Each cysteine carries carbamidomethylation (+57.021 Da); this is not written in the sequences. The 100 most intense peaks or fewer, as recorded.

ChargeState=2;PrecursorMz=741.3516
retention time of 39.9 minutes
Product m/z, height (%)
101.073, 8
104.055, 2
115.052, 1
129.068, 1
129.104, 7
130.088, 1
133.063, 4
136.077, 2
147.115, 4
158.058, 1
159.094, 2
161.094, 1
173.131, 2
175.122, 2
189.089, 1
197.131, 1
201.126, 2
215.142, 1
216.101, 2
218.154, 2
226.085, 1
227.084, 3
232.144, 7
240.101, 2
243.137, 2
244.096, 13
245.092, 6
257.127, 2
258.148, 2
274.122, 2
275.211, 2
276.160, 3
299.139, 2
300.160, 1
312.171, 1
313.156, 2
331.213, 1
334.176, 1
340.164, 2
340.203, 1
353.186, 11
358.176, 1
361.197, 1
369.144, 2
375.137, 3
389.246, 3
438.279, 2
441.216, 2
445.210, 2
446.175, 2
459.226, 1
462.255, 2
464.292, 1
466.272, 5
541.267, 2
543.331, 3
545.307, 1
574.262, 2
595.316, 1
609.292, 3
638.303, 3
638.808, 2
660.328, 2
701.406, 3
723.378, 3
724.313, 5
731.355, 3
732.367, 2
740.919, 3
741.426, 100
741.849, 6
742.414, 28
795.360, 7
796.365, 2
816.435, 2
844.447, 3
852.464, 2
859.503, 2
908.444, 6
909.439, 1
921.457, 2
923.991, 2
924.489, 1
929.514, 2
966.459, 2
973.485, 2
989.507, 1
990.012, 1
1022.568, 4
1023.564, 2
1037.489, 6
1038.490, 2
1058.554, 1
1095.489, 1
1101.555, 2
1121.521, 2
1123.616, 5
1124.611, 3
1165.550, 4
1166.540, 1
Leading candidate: TSQQELADM[+15.9949]MVGR
P(correct): 0.90
Could also be: TSQQELADMM[+15.9949]VGR (confidence 0.10)
These differ only in where the modification sits.
Molecular formula: C58H100N18O23S2 | Precursor mass error: +15.9 ppm | Intensity explained: 19% | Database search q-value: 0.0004 | Precursor neutral mass: 1480.689 Da
Fragment assignments for the leading candidate: immonium Q = 101.073; immonium M = 104.055; a2 = 161.094; y1 = 175.122; b2 = 189.089; y2 = 232.144; b3-H2O = 299.139; int. LAD = 300.160; y3 = 331.213; b4 = 445.210; y4 = 462.255; y5 = 609.292; y11-H2O^2 = 638.303; y11-H2O^2 isotope = 638.808; y7-CH4SO = 731.355; y7 = 795.360; y7 isotope = 796.365; y8-CH4SO = 844.447; y8 = 908.444; y8 isotope = 909.439; y9-CH4SO = 973.485; y9 = 1037.489; y9 isotope = 1038.490; y10-CH4SO = 1101.555; y10 = 1165.550
Another precursor seems to contribute: DQMAIDKTM[+15.9949]IELDGTPNKGK (3+, m/z 741.05): y1 = 147.115; b2 = 244.096; b3 = 375.137; b4 = 446.175; y5 = 543.331; y7 = 701.406; y8 = 816.435; y9 = 929.514

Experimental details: The sample: material: bacterial cells; medium: meat simulation medium; time: exponential growth phase. The protease used was trypsin. Which instrument and fragmentation? Q Exactive HF-X and HCD.